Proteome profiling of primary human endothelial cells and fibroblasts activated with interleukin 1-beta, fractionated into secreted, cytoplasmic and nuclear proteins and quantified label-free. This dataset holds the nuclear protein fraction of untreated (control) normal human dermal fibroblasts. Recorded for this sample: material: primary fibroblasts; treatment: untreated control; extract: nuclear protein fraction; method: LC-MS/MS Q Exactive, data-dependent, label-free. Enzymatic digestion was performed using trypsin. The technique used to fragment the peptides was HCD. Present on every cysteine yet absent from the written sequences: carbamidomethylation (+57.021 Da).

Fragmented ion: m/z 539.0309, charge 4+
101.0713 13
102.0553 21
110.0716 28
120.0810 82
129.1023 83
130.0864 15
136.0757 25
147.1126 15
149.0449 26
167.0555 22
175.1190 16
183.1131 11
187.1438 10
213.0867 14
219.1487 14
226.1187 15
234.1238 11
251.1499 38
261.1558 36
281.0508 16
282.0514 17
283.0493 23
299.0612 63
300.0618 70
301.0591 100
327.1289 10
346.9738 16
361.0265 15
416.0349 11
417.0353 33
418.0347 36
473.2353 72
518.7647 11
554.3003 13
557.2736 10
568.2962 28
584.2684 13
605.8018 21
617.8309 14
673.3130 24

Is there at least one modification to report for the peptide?
None to report.

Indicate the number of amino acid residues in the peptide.
It contains 19 residues.

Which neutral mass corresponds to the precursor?
The m/z less the proton mass (1.00728), all multiplied by 4, is 2152.094 Da.

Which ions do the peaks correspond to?
101.0713  imm Q
102.0553  imm E
110.0716  imm H
120.0810  imm F
129.1023  y1-H2O
130.0864  y1-NH3
147.1126  y1
251.1499  b2
261.1558  y2
327.1289  int. PDN
473.2353  y4
518.7647  b9 2+
568.2962  b10 2+
584.2684  y5-H2O
617.8309  b11 2+
673.3130  y6

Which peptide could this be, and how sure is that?
LHNQKTGQEVVFVAEPDNK
Conf.: almost certain, 99%
Close rivals: none found

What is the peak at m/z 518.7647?
m/z 518.7647 = b9 2+; the first 9 residues (LHNQKTGQE), charge 2+.

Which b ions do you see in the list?
b2, b9, b10 and b11.

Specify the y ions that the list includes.
y1, y2, y4 and y6.

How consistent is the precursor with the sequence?
Theoretical m/z 539.0301; mass error +1.5 ppm.